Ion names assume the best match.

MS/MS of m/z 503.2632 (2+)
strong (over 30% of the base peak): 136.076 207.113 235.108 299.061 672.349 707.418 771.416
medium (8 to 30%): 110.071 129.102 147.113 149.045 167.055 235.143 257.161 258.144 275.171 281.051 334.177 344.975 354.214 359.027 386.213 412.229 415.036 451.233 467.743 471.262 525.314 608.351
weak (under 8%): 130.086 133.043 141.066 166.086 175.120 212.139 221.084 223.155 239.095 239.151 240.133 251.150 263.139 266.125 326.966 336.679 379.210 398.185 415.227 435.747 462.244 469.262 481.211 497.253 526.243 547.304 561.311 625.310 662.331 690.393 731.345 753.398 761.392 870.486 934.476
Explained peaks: 207.113 (a2), 136.076 (imm Y), 235.108 (b2), 771.416 (y6), 707.418 (y6-CH4SO), 672.349 (y5), 608.351 (y5-CH4SO), 412.229 (y3), 525.314 (y4), 258.144 (y2-NH3), 235.143 (int. YV-CO), 386.213 (y6^2+), 257.161 (y2-H2O), 334.177 (b3), 110.071 (imm H), 354.214 (y6-CH4SO^2+), 275.171 (y2), 467.743 (y7^2+), 129.102 (y1-H2O), 471.262 (precursor-CH4SO^2+), 147.113 (y1), 130.086 (y1-NH3), 266.125 (int. HQ), 497.253 (int. VM[Oxidation]LH), 251.150 (int. LH), 481.211 (b4), 398.185 (int. M[Oxidation]LH), 934.476 (y7), 435.747 (y7-CH4SO^2+), 870.486 (y7-CH4SO), 336.679 (y5^2+), 379.210 (int. LHQ), 263.139 (int. YV), 731.345 (b6), 223.155 (int. LH-CO), 526.243 (int. M[Oxidation]LHQ)
Leading candidate: AYVM[Oxidation]LHQK
Estimated probability: 99%
Also possible: none
PTMs: oxidation on M4
Elemental formula: C45H72N12O12S
Calculated mass: 1004.5113 Da
Backbone bonds with an ion: 7 of 7
Species: Homo sapiens
Observed mass: 1004.512 Da

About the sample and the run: The sample was prepared from Homo sapiens. Sample conditions: material: ejaculated spermatozoa. Enzymatic digestion was performed using trypsin. MS/MS fragmentation: HCD.